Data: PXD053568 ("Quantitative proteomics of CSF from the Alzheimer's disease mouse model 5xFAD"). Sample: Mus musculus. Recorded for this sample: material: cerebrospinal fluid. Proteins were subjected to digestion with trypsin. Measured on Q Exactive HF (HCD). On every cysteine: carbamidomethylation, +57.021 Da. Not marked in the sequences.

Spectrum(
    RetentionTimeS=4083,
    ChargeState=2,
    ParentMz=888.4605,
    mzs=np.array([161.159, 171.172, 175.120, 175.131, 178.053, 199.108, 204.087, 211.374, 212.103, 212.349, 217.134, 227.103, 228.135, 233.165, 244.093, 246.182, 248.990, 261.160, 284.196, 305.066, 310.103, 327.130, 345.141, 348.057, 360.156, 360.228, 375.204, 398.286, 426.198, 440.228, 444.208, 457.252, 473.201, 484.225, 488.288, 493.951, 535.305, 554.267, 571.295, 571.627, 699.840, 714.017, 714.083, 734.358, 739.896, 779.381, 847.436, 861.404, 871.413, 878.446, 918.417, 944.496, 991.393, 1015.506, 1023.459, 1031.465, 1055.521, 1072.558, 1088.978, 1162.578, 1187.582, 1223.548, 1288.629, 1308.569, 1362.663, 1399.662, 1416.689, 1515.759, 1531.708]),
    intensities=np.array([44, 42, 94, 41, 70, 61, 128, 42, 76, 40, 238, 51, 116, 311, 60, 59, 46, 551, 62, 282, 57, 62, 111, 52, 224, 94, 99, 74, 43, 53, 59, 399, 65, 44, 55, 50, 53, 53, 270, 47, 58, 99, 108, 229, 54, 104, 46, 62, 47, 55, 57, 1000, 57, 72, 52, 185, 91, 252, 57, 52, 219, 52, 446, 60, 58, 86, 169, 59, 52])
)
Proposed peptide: IFVQTDQPIYNPGQR, 0.99
Theoretical neutral mass: 1774.9002 Da; Matched intensity: 59%; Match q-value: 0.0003; Precursor neutral mass: 1774.906 Da; Peptide ends: one end was not made by the enzyme; Order not shown by the fragments: I1-F2, P12-Q14
Marked peaks: 175.120 -> y1, 457.252 -> y4, 571.295 -> y5, 734.358 -> y6, 847.436 -> y7, 944.496 -> y8, 1072.558 -> y9, 1187.582 -> y10, 1288.629 -> y11, 1515.759 -> y13, 261.160 -> b2, 360.228 -> b3, 488.288 -> b4, 440.228 -> y4-NH3, 554.267 -> y5-NH3, 1055.521 -> y9-NH3, 699.840 -> y12-H2O++, 233.165 -> a2, 212.103 -> int NP, 228.135 -> int VQ, 244.093 -> int DQ, 327.130 -> int QTD-H2O, 345.141 -> int QTD, 375.204 -> int FVQ, 444.208 -> int VQTD, 473.201 -> int QTDQ